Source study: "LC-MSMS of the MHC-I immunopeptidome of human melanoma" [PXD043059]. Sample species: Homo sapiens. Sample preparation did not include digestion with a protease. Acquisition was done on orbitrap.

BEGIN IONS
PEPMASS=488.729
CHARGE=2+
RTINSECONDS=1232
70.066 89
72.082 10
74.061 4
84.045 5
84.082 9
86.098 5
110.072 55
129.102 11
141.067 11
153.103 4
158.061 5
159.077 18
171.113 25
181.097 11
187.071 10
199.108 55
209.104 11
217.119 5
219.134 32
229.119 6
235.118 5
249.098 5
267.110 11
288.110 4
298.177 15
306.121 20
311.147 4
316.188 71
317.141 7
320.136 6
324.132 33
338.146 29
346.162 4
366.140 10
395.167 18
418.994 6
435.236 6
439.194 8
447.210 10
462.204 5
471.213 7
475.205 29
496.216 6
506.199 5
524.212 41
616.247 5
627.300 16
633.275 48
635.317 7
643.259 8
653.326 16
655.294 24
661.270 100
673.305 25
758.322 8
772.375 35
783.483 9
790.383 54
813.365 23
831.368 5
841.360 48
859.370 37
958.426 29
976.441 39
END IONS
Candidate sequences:
#1 GEHAEHPTV | secure
Monoisotopic mass: 975.4410 Da
Intensity explained: 77%
Backbone bonds with an ion: 7 of 8
Protein: Tripartite motif-containing protein 2 (TRIM2, Q9C040)
Residues: 144-152
Taxon: Homo sapiens
Identified fragments:
70.066,imm. P
72.082,imm. V
74.061,imm. T
84.045,imm. E-H2O
110.072,imm. H
159.077,a2
171.113,internal PT-CO
181.097,internal PT-H2O
187.071,b2
199.108,internal PT
209.104,internal HA
219.134,y2
235.118,internal HP
249.098,internal EH-H2O
267.110,internal EH
298.177,y3-H2O
306.121,b3-H2O
316.188,y3
320.136,internal EHA-H2O
324.132,b3
338.146,internal EHA
395.167,b4
435.236,y4-H2O
475.205,internal HAEH
496.216,a5
506.199,b5-H2O
524.212,b5
633.275,a6
635.317,y6-H2O
643.259,b6-H2O
653.326,y6
661.270,b6
758.322,b7
772.375,y7-H2O
790.383,y7
841.360,b8-H2O
859.370,b8